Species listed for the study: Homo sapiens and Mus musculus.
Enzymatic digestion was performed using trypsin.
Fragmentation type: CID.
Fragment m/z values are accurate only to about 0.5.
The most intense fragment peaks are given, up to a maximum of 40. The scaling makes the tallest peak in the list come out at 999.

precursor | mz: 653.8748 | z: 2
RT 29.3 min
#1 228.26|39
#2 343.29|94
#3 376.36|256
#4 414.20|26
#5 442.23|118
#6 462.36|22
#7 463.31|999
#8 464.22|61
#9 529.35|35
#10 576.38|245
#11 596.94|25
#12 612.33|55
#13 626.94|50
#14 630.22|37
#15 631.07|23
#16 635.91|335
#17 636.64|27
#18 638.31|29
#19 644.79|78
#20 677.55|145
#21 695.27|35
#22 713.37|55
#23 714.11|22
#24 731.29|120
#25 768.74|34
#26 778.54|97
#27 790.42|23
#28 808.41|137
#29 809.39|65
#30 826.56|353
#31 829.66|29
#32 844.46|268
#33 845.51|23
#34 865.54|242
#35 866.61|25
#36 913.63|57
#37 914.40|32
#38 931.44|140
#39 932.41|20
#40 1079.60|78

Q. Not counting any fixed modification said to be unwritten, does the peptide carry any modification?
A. Modified: yes (a TMT 6/10/11-plex tag on K10).

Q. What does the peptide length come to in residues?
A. 10 residues.

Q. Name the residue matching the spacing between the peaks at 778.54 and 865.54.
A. Here the gap is 87.00, a match for serine (S) with its residue mass of 87.03.

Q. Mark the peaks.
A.
y2+: 463.31
b8-H2O+: 826.56
b8+: 844.46
y1+: 376.36
y3+: 576.38
y6+: 865.54
y4+: 677.55
b9+: 931.44
b7+: 731.29
b4+: 442.23
y5+: 778.54
b3+: 343.29
y8+: 1079.60
precursor-H2O++: 644.79
y2+ M+1: 464.22
b9-H2O+: 913.63
b7-H2O+: 713.37
b6-H2O+: 612.33
b2+: 228.26
b6+: 630.22
b5+: 529.35
a4+: 414.20
y6+ M+1: 866.61
y9++: 596.94
b8+ M+1: 845.51
b9+ M+1: 932.41

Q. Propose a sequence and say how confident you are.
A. NIDVSTTISK[TMT6plex], confident

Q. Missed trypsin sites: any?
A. None present.

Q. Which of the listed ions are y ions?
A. y1, y2, y3, y4, y5, y6, y8 and y9.